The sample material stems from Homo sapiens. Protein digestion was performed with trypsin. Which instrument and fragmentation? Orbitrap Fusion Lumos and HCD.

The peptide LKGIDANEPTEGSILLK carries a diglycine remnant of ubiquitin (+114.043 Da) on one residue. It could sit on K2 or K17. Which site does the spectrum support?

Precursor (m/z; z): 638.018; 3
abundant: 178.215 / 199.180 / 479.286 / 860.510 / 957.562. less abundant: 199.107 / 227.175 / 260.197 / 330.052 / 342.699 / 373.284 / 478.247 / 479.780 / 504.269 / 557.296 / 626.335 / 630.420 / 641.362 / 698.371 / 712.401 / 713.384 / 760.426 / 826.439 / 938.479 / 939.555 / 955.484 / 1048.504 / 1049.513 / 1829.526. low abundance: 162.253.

Localized to K2: LK[+114.0429]GIDANEPTEGSILLK. When tested against y9^2 at 479.286, y8 at 860.510 and y9 at 957.562, the placement at K2 holds and the placement at K17 does not.

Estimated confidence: very strong, 99%
Peaks accounted for: 957.562 -> y9 | 479.286 -> y9^2 | 199.180 -> internal IL-CO | 860.510 -> y8 | 955.484 -> b8 | 826.439 -> b7 | 712.401 -> b6 | 227.175 -> internal IL | 630.420 -> y6 | 939.555 -> y9-H2O | 641.362 -> b5 | 478.247 -> b8^2 | 260.197 -> y2 | 199.107 -> internal PT | 373.284 -> y3